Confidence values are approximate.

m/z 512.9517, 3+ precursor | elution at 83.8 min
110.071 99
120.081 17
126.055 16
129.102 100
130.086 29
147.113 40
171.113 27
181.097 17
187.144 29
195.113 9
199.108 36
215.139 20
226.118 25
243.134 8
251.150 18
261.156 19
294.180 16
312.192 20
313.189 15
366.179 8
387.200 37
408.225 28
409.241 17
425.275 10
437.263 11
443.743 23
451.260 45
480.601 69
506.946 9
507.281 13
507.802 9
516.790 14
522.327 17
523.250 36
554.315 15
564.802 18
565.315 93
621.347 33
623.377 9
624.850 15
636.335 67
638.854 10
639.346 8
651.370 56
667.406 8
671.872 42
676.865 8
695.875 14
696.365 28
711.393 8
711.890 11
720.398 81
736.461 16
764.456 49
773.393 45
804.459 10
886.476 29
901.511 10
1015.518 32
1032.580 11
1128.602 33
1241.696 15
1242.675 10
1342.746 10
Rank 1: PPTLLELHLDFNK
Estimated confidence: very high
Alternatives: n/a
PTMs: none
Calculated monoisotopic mass: 1535.8348 Da
Neutral mass: 1535.833 Da
Order not shown by the fragments: none
Explained peaks: [(110.071, "imm(H)"), (120.081, "imm(F)"), (129.102, "y1-H2O"), (130.086, "y1-NH3"), (147.113, "y1"), (171.113, "internal PT-CO"), (181.097, "internal PT-H2O"), (187.144, "internal TL-CO"), (195.113, "b2"), (199.108, "internal PT"), (215.139, "internal TL"), (243.134, "internal LE"), (251.150, "internal LH"), (261.156, "y2"), (294.180, "internal PTL-H2O"), (312.192, "internal PTL"), (366.179, "internal HLD"), (387.200, "y6^2+"), (408.225, "y3"), (409.241, "b4"), (425.275, "internal PTLL"), (443.743, "y7^2+"), (451.260, "b8^2+"), (480.601, "y12^3+"), (506.946, "prec-H2O^3+"), (507.281, "prec-NH3^3+"), (507.802, "b9^2+"), (522.327, "b5"), (523.250, "y4"), (554.315, "internal PTLLE"), (564.802, "y9^2+"), (565.315, "b10^2+"), (621.347, "y10^2+"), (623.377, "a6"), (636.335, "y5"), (638.854, "b11^2+"), (651.370, "b6"), (667.406, "internal PTLLEL"), (671.872, "y11^2+"), (695.875, "b12^2+"), (711.393, "y12-H2O^2+"), (711.890, "y12-NH3^2+"), (720.398, "y12^2+"), (736.461, "a7"), (764.456, "b7"), (773.393, "y6"), (886.476, "y7"), (901.511, "b8"), (1015.518, "y8"), (1128.602, "y9"), (1241.696, "y10"), (1342.746, "y11")]

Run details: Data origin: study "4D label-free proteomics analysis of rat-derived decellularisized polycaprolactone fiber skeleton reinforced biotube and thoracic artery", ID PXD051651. In terms of species, the sample is from Rattus norvegicus. Experimental condition: material: decellularized polycaprolactone fiber reinforced biotube. The digestion used trypsin. The instrument was Orbitrap Fusion, and the fragmentation method was HCD.